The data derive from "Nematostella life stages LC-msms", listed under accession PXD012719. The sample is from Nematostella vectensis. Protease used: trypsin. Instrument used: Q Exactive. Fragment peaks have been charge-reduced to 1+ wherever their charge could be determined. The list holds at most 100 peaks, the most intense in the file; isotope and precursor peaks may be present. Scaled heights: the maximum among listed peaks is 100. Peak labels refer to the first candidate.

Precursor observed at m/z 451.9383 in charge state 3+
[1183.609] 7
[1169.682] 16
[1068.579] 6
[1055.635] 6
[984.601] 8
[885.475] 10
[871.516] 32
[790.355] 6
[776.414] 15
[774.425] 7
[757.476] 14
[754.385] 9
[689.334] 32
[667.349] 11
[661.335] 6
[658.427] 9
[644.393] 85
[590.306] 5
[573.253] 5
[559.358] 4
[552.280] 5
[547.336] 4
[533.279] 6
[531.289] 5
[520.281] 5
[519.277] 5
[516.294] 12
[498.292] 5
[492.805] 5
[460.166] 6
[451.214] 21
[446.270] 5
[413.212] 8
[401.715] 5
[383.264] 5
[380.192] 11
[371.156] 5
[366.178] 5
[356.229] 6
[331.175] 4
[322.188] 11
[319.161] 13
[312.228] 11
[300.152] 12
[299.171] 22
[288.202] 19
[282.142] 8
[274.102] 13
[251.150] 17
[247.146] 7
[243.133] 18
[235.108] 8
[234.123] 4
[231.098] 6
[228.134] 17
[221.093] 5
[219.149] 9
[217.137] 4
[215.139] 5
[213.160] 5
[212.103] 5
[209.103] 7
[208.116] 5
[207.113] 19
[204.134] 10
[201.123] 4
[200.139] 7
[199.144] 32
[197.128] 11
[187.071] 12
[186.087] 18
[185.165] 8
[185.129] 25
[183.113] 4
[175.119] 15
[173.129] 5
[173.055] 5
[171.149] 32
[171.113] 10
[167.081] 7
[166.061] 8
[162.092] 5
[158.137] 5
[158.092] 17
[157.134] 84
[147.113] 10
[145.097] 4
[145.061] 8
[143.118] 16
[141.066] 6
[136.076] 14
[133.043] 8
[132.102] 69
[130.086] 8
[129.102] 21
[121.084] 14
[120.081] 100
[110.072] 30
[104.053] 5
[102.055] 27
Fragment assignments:
104.05  imm M
129.10  y1-H2O
130.09  y1-NH3
147.11  y1
157.13  a2
158.14  a2 isotope
185.13  b2
200.14  y3-NH3 2+
282.14  b3-NH3
299.17  b3
413.21  internal-NALN
492.81  y8 2+
547.34  y4
644.39  y5
757.48  y6
871.52  y7
984.60  y8
1055.64  y9
1169.68  y10
Interpretation: ALNALNLPMIRK, 0.99
PTMs: none
Elemental formula: C60H108N18O15S
Theoretical neutral mass: 1352.7962 Da
Cleavages seen: 8 of 11
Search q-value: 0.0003
Protein match: 3-hydroxyisobutyryl-CoA hydrolase, mitochondrial (NEMVEDRAFT_v1g158887, A7RHZ5)
Measured neutral mass: 1352.793 Da